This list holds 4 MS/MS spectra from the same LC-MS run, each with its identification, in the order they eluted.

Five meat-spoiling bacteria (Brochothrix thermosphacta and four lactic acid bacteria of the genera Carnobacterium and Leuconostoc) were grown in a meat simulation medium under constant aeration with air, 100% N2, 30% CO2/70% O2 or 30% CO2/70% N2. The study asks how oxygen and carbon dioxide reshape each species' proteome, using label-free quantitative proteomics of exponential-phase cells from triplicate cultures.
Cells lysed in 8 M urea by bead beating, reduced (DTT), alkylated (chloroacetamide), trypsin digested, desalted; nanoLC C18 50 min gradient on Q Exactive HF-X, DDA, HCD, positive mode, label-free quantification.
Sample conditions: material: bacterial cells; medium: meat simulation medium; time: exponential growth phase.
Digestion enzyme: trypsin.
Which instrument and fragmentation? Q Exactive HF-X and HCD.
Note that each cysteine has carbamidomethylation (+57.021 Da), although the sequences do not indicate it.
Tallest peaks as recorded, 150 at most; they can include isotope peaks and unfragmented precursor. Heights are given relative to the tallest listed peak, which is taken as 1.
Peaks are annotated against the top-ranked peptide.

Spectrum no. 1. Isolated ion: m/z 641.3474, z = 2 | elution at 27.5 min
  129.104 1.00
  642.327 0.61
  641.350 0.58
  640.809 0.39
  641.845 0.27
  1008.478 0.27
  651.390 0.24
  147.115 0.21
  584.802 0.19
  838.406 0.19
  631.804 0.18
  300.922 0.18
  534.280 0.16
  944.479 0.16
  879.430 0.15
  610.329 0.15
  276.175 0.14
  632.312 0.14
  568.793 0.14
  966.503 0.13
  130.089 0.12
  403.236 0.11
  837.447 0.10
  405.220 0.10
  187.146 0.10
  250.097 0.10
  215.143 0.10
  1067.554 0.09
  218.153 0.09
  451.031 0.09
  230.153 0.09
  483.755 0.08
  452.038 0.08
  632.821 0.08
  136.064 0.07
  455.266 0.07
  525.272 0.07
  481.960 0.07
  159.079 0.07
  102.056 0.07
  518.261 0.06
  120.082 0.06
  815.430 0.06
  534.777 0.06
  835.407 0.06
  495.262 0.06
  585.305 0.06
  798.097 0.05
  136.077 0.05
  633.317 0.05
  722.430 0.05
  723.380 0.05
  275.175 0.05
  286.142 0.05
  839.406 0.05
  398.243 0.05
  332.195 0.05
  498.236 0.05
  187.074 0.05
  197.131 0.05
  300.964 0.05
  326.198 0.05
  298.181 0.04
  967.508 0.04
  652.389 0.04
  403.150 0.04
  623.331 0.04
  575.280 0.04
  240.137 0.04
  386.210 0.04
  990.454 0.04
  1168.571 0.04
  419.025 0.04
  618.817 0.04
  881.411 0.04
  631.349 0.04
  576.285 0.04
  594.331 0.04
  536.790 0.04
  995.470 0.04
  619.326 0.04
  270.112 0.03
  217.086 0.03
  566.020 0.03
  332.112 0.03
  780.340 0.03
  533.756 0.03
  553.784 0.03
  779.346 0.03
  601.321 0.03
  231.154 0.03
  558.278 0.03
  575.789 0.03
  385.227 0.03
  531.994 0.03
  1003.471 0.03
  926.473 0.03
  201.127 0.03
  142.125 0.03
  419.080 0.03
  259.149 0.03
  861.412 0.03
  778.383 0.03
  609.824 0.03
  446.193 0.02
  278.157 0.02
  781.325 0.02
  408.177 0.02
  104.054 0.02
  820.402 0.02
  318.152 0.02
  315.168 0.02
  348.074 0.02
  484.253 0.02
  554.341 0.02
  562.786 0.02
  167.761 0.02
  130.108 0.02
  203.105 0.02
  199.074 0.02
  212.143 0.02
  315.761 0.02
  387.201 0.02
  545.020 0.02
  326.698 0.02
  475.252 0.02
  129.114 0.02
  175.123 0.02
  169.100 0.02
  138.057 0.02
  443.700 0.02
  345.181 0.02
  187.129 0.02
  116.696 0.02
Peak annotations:
y1 +K 147.115
y2 +A 218.153
y3 +N 332.195
y4 +Y 495.262
y5 +V 594.331
y6 +E 723.380
y7 +D 838.406
y8 +K 966.503
y8++ 483.755
y9 +T 1067.554
y9++ 534.280
y10++ +T 584.802
b2 +IT 215.143
y1-H2O 129.104
y1-NH3 130.089
y2-NH3 201.127
y3-NH3 315.168
y7-H2O 820.402
y9-H2O++ 525.272
y10-H2O++ 575.789
b2-H2O 197.131
b3-H2O 298.181
a2 187.146
p++ 641.350
internal TKD 345.181
imm E 102.056
imm Y 136.077
y1-H2O isotope 130.108
y8++ isotope 484.253
y9++ isotope 534.777
y10++ isotope 585.305
y7 isotope 839.406
y8 isotope 967.508
Candidate: ITTKDEVYNAK
Conf.: almost certain, 99%
Precursor error: +14.8 ppm; Matched intensity: 37%; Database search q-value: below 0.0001
Likely also present: FKETM(+15.99)IDQGAK (2+, m/z 642.33): y3 275.175, b2 276.175, y4 403.236, b3 405.220, y5 518.261, y6 631.349, y7 778.383, y8 879.430, y9 1008.478

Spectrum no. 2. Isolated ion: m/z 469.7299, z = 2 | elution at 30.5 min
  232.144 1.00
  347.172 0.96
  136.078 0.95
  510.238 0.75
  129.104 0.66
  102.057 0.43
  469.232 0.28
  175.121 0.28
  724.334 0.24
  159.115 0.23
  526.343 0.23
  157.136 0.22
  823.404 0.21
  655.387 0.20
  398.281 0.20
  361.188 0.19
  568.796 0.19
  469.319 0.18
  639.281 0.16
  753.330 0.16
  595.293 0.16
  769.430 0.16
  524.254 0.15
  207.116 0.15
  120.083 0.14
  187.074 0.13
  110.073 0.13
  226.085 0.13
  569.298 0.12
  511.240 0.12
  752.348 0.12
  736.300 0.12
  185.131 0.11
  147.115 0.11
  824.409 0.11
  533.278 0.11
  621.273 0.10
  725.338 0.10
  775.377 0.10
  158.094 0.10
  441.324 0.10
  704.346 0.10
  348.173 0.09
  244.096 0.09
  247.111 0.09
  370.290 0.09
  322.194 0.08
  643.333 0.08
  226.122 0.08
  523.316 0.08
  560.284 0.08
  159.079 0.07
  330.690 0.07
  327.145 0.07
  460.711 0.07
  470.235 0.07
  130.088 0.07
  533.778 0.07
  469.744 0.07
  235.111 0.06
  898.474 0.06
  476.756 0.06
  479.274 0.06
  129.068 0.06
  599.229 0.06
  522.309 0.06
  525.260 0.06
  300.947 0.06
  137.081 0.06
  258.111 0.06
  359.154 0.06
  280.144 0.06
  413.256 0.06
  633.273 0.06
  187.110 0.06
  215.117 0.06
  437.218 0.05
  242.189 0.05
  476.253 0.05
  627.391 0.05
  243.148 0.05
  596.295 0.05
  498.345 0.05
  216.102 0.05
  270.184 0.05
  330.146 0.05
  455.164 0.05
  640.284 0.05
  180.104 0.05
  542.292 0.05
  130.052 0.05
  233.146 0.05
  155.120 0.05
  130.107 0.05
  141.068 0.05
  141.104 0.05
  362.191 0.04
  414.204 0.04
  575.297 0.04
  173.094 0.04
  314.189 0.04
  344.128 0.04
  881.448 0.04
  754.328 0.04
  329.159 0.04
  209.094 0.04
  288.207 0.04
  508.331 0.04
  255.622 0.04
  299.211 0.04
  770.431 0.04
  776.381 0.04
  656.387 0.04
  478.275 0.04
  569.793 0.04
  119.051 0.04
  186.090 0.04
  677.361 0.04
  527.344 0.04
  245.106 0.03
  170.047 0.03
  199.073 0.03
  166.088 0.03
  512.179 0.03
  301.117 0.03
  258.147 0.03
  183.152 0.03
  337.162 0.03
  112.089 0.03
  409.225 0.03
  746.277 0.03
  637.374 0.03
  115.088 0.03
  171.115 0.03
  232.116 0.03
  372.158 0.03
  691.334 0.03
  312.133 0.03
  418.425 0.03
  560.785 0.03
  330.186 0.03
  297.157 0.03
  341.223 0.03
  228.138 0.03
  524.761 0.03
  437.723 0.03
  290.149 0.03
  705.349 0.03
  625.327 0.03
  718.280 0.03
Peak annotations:
y1 +K 147.115
y5 575.297
y6 +E 704.346
y7 +A 775.377
b2 +YA 235.111
y1-H2O 129.104
y1-NH3 130.088
a2 207.116
imm E 102.057
imm Y 136.078
y1-H2O isotope 130.107
imm Y isotope 137.081
y6 isotope 705.349
y7 isotope 776.381
Candidate: YAEGQGWK
Conf.: highly likely, 90%
Precursor error: +16.9 ppm; Matched intensity: 18%; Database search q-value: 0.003

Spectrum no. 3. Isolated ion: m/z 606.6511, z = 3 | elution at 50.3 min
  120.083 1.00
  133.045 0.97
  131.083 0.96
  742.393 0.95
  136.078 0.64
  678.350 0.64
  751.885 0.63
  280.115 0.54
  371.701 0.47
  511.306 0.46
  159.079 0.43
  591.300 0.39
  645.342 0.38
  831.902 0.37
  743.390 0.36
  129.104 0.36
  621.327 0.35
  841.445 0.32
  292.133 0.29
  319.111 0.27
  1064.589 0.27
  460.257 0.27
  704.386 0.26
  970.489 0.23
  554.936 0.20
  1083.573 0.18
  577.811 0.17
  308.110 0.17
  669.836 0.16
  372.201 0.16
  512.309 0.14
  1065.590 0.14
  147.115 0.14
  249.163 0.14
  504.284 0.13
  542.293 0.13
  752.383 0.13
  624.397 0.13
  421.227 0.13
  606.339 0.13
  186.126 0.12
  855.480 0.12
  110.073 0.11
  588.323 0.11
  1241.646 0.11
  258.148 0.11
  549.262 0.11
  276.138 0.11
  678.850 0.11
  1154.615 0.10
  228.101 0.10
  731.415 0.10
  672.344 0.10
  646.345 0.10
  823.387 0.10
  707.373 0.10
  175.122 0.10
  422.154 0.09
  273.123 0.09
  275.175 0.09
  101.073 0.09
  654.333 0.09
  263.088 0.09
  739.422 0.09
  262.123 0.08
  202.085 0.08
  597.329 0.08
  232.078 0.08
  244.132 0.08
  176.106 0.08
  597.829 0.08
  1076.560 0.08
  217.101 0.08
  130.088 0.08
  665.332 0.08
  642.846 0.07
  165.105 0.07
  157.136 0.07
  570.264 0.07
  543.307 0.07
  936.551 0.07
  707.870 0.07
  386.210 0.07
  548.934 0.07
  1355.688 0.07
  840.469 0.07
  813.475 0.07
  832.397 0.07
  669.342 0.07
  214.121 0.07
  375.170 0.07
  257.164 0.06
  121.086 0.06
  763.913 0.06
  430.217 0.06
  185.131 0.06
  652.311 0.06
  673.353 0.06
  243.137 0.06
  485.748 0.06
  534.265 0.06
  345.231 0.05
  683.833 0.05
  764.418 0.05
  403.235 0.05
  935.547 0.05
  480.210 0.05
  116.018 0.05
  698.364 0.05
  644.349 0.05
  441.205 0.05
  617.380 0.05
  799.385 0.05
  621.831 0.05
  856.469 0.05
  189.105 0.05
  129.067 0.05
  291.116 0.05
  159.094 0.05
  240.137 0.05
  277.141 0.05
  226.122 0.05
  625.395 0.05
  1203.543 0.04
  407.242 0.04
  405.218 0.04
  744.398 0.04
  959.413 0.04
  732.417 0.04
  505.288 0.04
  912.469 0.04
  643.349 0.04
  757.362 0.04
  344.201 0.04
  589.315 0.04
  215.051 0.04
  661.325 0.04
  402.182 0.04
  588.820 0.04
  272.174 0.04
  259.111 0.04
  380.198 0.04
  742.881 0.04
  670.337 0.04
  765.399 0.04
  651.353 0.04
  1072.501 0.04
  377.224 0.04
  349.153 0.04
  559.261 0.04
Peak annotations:
y1 +R 175.122
y3 +GI 345.231
y6 +GGE 588.323
y7 +G 645.342
y8 +P 742.393
y8++ 371.701
y9 +L 855.480
y12++ +WDK 642.846
y13++ +E 707.373
y14++ +I 763.913
b2 +GA 129.067
b3 +Y 292.133
b4 +I 405.218
b5 +E 534.265
b9 1076.560
y13-H2O++ 698.364
b15-NH3++ 757.362
a2 101.073
a4 377.224
imm Y 136.078
imm W 159.094
y8++ isotope 372.201
y12++ isotope 643.349
y7 isotope 646.345
y13++ isotope 707.870
y14++ isotope 764.418
Candidate: GAYIEWDKLPGGGEGIR
Conf.: almost certain, 99%
Precursor error: +11.4 ppm; Matched intensity: 20%; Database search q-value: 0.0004

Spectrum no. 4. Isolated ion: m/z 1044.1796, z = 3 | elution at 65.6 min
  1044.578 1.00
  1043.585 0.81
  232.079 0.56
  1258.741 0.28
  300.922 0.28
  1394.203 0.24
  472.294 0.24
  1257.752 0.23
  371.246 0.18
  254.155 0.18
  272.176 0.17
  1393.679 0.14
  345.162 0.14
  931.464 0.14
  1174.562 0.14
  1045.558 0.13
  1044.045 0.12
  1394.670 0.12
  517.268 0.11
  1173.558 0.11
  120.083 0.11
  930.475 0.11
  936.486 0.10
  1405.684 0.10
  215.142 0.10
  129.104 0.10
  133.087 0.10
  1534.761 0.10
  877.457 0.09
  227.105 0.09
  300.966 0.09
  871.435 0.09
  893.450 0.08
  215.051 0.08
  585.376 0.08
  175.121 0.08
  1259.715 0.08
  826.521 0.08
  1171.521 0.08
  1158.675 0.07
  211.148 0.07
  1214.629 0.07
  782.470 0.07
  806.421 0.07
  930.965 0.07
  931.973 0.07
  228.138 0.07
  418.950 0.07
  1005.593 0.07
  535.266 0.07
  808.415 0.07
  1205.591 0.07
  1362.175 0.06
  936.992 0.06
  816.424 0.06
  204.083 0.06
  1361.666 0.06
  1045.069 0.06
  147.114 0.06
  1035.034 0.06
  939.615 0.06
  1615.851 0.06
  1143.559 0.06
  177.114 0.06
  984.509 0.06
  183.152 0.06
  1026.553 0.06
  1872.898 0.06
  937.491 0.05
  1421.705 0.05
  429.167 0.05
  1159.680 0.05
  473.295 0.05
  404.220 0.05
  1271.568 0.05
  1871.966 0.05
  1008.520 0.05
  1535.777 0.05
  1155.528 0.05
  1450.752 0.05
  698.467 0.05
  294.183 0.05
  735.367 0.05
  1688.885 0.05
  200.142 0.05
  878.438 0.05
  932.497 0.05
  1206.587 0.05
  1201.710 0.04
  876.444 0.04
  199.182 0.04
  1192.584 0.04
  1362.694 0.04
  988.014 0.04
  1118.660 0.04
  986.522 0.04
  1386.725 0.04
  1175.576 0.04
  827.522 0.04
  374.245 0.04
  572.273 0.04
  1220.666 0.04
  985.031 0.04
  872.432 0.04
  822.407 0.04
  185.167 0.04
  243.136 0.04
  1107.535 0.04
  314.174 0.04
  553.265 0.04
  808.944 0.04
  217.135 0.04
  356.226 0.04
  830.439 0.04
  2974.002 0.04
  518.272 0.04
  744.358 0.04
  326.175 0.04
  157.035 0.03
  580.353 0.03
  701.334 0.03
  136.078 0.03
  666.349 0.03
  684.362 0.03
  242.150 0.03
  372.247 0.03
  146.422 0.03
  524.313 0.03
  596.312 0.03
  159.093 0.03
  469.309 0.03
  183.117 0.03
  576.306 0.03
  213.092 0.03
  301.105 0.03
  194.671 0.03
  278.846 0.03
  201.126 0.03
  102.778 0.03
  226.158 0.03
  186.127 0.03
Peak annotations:
y1 +K 147.114
y4 +AAD 404.220
y5 +M 535.266
y8 +SAI 806.421
y9 +A 877.457
y12 +NDV 1205.591
y14 +TV 1405.684
y16 +PI 1615.851
y16++ 808.415
y18++ +PF 930.475
y26++ 1393.679
b2 +AC 232.079
b3 +I 345.162
b11 1271.568
y1-H2O 129.104
y21-NH3++ 1107.535
a2 204.083
imm F 120.083
y12 isotope 1206.587
Candidate: ACIPEESIHSM(+15.99)PFPITVNDVASAIMAADK
Conf.: highly likely, 90%
Precursor error: +11.1 ppm; Matched intensity: 17%; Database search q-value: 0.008; Protein's organism: Carnobacterium divergens
Likely also present: FTSPVRPFILVPSEDNQNFIQLITPVR (3+, m/z 1043.25): y1 175.121, y3 371.246, y4 472.294, y5 585.376, y6 698.467, y7 826.521, b10 1158.675, b11 1257.752